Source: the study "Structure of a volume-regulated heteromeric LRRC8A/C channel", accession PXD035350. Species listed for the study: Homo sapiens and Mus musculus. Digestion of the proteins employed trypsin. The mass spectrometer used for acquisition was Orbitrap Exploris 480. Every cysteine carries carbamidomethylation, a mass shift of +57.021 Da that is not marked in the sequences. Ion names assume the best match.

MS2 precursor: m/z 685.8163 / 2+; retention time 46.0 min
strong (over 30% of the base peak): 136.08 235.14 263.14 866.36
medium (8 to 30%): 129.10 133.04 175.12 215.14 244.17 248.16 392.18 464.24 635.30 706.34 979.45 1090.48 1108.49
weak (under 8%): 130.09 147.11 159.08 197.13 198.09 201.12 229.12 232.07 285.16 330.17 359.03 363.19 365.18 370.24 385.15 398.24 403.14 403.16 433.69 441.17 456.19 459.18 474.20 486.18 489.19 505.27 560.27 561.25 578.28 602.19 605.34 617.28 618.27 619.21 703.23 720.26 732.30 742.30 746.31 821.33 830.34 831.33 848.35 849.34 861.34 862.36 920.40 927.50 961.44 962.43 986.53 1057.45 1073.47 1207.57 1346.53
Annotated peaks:
  147.11 y1
  248.16 y2
  363.19 y3
  464.24 y4
  578.28 y5
  635.30 y6
  706.34 y7
  866.36 y8
  433.69 y8(2+)
  979.45 y9
  1108.49 y10
  1207.57 y11
  263.14 b2
  392.18 b3
  505.27 b4
  129.10 y1-H2O
  130.09 y1-NH3
  560.27 y5-H2O
  561.25 y5-NH3
  617.28 y6-H2O
  618.27 y6-NH3
  848.35 y8-H2O
  849.34 y8-NH3
  961.44 y9-H2O
  962.43 y9-NH3
  1090.48 y10-H2O
  235.14 a2
  201.12 internal VE-CO
  229.12 internal VE
  232.07 internal CA
  385.15 internal ELC-H2O
  403.14 internal CAGN
  403.16 internal ELC
  474.20 internal ELCA
  133.04 C(cam) immonium
  136.08 Y immonium
Sequence: YVELCAGNTDTK (confidence 99%)
Molecular formula: C57H91N15O22S
Mass error: -0.2 ppm
Matched intensity: 84%
Cleavages seen: 11 of 11
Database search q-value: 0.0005
Termini: one end was not made by the enzyme
Residues the ladder does not order: none